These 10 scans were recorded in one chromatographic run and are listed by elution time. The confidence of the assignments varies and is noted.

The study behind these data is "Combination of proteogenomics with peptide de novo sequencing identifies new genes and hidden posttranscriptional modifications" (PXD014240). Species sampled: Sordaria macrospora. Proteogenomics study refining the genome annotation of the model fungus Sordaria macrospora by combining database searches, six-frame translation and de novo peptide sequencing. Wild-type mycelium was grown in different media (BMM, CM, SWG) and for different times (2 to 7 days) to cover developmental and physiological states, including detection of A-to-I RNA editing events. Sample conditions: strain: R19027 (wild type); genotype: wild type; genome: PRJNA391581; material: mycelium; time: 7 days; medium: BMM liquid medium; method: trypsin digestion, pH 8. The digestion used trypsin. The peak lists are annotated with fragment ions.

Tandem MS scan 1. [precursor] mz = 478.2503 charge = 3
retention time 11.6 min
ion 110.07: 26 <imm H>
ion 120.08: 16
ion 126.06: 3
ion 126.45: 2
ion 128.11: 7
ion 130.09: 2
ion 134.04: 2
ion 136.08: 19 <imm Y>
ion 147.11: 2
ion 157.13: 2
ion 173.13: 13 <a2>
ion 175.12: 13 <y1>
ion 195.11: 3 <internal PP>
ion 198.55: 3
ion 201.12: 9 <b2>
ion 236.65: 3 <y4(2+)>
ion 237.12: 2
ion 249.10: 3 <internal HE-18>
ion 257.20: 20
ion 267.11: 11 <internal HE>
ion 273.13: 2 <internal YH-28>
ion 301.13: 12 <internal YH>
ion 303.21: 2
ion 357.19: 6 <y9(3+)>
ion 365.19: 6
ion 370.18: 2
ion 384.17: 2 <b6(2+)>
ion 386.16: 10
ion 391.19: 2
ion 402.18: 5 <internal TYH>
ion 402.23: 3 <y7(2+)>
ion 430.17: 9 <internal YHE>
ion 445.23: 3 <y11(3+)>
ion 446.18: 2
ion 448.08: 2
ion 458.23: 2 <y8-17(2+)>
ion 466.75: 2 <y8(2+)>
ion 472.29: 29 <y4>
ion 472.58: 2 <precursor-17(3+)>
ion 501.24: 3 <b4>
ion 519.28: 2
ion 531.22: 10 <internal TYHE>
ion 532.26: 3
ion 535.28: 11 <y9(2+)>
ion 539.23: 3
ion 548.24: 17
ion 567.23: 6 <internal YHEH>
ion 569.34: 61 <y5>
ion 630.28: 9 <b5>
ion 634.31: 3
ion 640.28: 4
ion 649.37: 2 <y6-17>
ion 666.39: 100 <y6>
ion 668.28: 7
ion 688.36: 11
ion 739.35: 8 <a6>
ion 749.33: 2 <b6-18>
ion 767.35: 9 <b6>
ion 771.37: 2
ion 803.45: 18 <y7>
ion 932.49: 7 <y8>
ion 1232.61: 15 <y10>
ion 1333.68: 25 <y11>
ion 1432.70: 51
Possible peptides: {"VTYHEHPPPLSR": "99%"}
PTMs: none

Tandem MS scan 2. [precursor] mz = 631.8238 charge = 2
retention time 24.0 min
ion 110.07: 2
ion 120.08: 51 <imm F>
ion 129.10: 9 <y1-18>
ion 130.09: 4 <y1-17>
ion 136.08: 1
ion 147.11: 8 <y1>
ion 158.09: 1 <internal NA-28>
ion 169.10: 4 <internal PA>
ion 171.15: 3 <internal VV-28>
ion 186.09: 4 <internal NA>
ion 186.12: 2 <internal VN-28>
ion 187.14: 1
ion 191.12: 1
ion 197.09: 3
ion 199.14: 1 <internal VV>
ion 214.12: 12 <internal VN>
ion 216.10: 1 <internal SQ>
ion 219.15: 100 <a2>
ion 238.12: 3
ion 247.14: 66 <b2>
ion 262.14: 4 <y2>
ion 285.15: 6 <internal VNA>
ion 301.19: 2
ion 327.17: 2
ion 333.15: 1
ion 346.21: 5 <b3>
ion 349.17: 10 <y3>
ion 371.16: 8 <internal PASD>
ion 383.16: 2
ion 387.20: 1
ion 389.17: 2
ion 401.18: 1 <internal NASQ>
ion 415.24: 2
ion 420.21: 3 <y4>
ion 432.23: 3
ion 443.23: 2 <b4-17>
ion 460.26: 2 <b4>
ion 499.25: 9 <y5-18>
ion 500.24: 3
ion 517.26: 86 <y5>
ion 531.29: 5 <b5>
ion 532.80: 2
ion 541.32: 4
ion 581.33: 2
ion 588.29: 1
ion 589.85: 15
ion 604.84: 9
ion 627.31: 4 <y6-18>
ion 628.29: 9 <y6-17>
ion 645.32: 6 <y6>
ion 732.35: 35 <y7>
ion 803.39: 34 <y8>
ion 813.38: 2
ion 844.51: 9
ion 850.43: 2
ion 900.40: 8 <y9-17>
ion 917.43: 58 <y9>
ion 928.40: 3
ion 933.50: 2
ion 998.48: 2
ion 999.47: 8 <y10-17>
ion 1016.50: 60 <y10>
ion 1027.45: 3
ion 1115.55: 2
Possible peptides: {"FVVNASQPASDK": "75%"}

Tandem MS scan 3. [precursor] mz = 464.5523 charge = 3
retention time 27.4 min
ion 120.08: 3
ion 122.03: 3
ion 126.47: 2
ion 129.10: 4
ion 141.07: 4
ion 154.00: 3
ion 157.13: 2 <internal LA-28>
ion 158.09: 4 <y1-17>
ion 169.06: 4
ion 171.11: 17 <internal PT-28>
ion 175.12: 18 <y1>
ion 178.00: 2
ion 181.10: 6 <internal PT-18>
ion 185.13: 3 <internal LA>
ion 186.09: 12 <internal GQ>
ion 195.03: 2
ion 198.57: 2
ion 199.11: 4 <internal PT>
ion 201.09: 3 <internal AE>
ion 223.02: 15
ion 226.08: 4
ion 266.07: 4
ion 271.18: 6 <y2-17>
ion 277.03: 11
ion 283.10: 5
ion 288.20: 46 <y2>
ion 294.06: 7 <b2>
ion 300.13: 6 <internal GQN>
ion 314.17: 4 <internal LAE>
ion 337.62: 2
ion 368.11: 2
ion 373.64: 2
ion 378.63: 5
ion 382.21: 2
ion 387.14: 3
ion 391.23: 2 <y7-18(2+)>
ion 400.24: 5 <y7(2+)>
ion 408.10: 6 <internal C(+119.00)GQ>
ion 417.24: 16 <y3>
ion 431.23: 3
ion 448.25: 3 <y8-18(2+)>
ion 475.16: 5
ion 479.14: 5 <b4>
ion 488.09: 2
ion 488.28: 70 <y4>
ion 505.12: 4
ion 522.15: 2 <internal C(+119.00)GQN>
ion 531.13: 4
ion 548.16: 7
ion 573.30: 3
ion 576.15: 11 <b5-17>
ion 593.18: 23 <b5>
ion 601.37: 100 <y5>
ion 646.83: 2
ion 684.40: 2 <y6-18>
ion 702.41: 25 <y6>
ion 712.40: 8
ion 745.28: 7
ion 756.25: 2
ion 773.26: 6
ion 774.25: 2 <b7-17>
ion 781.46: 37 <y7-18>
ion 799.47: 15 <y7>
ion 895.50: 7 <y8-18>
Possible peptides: {"AC(+119.00)GQNPTLAEIR": "90%"}
PTMs: cysteinylation on C2

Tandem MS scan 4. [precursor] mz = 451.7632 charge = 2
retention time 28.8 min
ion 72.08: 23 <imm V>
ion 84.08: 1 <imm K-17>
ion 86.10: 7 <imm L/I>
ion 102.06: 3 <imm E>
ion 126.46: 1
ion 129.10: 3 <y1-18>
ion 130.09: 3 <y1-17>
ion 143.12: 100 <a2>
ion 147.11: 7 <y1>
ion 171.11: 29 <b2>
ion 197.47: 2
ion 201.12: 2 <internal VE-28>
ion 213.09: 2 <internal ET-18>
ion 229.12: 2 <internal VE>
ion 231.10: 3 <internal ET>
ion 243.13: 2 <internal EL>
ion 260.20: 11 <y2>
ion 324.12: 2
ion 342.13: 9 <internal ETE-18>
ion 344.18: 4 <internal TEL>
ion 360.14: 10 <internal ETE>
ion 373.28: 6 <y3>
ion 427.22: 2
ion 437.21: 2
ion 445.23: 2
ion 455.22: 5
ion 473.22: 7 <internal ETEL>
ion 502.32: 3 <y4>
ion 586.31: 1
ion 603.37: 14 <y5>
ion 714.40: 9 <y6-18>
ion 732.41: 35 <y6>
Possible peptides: {"AVETELLK": "99%"}
PTMs: none

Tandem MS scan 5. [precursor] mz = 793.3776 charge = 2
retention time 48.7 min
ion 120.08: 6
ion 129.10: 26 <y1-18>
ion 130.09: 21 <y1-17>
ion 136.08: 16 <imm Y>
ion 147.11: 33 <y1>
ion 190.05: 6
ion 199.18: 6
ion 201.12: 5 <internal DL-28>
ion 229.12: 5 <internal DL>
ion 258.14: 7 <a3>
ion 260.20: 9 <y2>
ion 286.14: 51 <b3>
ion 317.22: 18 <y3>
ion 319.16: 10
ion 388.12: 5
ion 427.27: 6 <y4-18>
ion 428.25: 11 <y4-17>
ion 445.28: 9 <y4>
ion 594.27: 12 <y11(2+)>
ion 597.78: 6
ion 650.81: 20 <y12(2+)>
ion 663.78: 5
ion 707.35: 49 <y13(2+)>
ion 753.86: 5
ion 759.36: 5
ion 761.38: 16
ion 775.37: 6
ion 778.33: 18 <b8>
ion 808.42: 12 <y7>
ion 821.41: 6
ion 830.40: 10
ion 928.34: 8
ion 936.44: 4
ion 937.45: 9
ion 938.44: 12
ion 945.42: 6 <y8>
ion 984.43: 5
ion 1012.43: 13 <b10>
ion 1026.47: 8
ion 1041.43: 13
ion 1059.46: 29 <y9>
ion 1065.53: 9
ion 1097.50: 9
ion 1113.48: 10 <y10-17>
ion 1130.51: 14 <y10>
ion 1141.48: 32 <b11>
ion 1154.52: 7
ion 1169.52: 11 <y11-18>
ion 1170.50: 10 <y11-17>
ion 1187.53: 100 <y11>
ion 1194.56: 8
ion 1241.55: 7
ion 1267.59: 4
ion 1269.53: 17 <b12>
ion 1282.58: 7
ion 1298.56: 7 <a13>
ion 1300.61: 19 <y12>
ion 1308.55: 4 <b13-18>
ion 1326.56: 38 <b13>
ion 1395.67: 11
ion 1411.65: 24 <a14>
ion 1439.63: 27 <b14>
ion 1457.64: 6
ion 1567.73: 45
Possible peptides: {"GDLLGANDAYEQGLK plus a sodium ion in place of a proton (+21.982 Da), site not determined": "90%"}

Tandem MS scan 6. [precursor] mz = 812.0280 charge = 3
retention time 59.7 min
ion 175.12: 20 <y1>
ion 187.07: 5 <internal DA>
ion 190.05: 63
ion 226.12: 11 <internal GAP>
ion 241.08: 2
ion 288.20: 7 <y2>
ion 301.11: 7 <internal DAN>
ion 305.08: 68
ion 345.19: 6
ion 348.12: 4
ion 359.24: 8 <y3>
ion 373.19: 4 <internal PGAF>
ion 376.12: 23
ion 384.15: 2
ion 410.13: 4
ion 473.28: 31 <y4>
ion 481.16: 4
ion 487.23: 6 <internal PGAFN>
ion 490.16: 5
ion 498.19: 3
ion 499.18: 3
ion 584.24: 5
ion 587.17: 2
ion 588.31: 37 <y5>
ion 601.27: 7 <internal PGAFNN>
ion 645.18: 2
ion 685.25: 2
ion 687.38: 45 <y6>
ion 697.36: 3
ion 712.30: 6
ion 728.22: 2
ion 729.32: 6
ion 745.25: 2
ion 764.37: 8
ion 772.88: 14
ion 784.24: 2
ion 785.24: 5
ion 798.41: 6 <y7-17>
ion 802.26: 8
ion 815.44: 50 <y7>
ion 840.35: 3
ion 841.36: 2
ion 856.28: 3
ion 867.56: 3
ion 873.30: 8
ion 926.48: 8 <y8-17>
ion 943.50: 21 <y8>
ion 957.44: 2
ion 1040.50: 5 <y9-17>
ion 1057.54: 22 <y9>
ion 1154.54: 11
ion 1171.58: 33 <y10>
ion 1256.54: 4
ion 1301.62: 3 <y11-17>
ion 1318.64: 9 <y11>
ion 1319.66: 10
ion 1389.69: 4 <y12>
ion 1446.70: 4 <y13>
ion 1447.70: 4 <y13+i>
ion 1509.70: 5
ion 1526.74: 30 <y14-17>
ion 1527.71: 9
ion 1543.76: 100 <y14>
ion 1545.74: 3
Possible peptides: {"(+43.01)-M(+15.99)DANNGTGAPGAFNNQQVDNAIR": "75%"}

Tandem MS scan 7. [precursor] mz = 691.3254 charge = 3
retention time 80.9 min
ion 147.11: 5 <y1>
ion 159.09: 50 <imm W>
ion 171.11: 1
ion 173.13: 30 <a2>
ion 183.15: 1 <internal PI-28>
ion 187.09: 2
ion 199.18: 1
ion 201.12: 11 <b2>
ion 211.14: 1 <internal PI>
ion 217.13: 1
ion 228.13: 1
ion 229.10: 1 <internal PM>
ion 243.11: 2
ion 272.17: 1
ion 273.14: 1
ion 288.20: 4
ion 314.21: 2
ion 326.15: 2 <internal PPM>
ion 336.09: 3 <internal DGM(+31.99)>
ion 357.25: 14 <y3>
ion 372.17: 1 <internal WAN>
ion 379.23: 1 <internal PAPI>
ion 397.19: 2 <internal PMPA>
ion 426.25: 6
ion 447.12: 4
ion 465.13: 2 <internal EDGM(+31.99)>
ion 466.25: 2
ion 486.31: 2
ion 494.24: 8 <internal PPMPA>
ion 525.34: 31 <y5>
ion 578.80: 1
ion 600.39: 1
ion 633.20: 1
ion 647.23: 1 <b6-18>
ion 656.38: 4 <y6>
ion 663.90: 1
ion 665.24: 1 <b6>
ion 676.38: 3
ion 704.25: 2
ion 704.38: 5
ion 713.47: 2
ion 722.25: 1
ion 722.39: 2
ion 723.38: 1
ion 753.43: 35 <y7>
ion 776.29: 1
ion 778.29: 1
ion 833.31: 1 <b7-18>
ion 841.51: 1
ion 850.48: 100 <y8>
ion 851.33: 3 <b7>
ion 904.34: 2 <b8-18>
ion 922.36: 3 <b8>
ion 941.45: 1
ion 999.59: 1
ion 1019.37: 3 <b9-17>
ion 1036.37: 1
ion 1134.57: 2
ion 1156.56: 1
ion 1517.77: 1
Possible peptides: {"TVEDGM(+31.99)WANWPPMPAPIK": "80%"}

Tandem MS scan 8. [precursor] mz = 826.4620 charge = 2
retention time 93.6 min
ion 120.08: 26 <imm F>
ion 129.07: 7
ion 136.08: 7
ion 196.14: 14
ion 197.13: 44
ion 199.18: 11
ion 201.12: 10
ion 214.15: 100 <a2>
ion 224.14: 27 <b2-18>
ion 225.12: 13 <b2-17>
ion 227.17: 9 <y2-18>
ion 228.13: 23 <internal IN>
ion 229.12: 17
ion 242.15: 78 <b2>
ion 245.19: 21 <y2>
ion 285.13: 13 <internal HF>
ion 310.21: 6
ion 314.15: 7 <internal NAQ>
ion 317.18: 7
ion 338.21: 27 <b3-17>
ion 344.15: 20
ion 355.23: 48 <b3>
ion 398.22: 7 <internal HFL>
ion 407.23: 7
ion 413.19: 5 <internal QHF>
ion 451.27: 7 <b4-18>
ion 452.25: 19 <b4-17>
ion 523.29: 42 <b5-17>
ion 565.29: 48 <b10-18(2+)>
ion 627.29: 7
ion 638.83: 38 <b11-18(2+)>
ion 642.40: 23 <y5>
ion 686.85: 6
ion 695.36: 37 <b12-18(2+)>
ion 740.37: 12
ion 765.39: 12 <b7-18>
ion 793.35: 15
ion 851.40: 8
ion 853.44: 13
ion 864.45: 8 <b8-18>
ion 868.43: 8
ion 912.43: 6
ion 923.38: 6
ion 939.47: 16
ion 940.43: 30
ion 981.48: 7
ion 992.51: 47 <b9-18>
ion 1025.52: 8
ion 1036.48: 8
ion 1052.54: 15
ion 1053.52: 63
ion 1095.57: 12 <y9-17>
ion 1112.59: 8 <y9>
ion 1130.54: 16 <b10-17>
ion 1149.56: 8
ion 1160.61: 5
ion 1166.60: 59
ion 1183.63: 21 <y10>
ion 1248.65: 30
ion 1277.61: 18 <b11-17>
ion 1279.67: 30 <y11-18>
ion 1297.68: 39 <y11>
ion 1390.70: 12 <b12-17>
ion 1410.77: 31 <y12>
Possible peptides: {"QLINAQDVQHFLLL": "90%"}
PTMs: none

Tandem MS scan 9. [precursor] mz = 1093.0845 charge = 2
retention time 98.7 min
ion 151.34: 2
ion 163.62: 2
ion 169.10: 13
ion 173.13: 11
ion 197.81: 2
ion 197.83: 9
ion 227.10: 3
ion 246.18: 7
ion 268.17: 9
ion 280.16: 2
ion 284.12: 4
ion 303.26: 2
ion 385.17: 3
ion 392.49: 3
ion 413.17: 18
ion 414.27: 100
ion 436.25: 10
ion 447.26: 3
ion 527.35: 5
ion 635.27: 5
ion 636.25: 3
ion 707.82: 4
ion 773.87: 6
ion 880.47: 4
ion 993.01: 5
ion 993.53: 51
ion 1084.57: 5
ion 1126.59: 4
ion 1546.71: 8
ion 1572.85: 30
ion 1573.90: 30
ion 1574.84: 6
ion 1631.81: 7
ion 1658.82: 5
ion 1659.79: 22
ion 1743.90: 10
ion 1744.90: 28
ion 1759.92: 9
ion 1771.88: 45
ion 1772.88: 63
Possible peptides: unassigned

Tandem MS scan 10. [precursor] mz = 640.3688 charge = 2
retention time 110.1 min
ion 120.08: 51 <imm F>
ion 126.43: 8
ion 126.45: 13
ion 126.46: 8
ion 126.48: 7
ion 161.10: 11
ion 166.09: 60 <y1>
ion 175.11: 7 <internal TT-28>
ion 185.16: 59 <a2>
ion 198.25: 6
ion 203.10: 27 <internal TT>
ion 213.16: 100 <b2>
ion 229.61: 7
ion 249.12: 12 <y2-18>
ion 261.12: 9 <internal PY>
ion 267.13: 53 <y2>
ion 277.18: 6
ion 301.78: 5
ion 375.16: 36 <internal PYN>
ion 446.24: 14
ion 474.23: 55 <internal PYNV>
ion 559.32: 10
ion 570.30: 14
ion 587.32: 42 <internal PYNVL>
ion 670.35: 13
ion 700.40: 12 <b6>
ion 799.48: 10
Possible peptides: {"LVLPYNVLTTF": "99%"}
PTMs: none